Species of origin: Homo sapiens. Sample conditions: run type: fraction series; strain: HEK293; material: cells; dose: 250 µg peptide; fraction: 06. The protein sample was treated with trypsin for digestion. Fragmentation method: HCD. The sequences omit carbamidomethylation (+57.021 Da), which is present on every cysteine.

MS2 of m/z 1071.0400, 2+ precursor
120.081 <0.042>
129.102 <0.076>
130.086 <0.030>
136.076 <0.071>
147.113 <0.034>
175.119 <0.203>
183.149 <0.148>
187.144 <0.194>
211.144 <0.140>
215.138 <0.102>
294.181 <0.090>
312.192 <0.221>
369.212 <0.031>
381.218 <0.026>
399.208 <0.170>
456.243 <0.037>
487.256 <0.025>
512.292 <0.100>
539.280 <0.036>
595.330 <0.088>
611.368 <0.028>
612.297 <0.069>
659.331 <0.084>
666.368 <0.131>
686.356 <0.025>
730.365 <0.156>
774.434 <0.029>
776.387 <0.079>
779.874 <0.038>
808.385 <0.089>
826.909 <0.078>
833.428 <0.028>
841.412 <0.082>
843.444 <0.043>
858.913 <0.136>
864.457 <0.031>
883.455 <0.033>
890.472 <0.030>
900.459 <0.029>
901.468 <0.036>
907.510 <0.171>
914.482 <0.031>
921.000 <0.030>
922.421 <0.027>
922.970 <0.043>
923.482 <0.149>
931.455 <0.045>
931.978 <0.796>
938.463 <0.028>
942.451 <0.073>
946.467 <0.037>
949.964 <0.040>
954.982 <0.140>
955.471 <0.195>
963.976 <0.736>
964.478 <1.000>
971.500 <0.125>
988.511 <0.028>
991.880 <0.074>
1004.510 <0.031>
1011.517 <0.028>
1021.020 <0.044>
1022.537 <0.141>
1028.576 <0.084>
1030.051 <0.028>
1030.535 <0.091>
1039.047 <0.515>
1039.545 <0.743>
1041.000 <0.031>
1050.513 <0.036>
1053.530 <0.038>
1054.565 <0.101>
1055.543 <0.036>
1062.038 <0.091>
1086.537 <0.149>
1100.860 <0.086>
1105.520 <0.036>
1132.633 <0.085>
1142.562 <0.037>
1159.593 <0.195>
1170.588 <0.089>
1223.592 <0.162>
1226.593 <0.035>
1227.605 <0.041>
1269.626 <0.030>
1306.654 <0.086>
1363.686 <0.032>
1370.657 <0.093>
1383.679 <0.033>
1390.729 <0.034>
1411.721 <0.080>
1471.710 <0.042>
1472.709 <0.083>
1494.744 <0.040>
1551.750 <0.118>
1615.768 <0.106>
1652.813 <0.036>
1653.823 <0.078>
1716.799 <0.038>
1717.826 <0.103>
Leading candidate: TLPLTGSTFHDQIAM(+15.99)LSHR - high
PTMs: oxidation on M15
Calculated mass: 2140.0735 Da
Precursor mass error: -3.8 ppm
Share of listed intensity explained: 74%
Backbone bonds with an ion: 16 of 18
Protein match: Double-stranded RNA-specific adenosine deaminase (ADAR, P55265)
Protein positions: 832-850
Taxon: Homo sapiens
Precursor neutral mass: 2140.065 Da
Residues whose order the peaks leave open: T1-L2, S17-H18
Marked peaks: 175.119 -> y1 | 399.208 -> y3 | 512.292 -> y4 | 659.331 -> y5 | 730.365 -> y6 | 843.444 -> y7 | 971.500 -> y8 | 1086.537 -> y9 | 1223.592 -> y10 | 612.297 -> y10 2+ | 1370.657 -> y11 | 1471.710 -> y12 | 779.874 -> y13 2+ | 1615.768 -> y14 | 808.385 -> y14 2+ | 1716.799 -> y15 | 858.913 -> y15 2+ | 963.976 -> y17 2+ | 215.138 -> b2 | 312.192 -> b3 | 1055.543 -> b10 | 1170.588 -> b11 | 1411.721 -> b13 | 595.330 -> y5-CH4SO | 666.368 -> y6-CH4SO | 907.510 -> y8-CH4SO | 1022.537 -> y9-CH4SO | 1159.593 -> y10-CH4SO | 1306.654 -> y11-CH4SO | 1494.744 -> y13-CH4SO | 776.387 -> y14-CH4SO 2+ | 1652.813 -> y15-CH4SO | 826.909 -> y15-CH4SO 2+ | 931.978 -> y17-CH4SO 2+ | 954.982 -> y17-H2O 2+ | 955.471 -> y17-NH3 2+ | 1011.517 -> y18-H2O 2+ | 294.181 -> b3-H2O | 187.144 -> a2 | 1039.047 -> prec-CH4SO 2+ | 1062.038 -> prec-H2O 2+ | 369.212 -> int PLTG | 456.243 -> int PLTGS | 120.081 -> F immonium | 964.478 -> y17 2+ isotope | 1039.545 -> prec-CH4SO 2+ isotope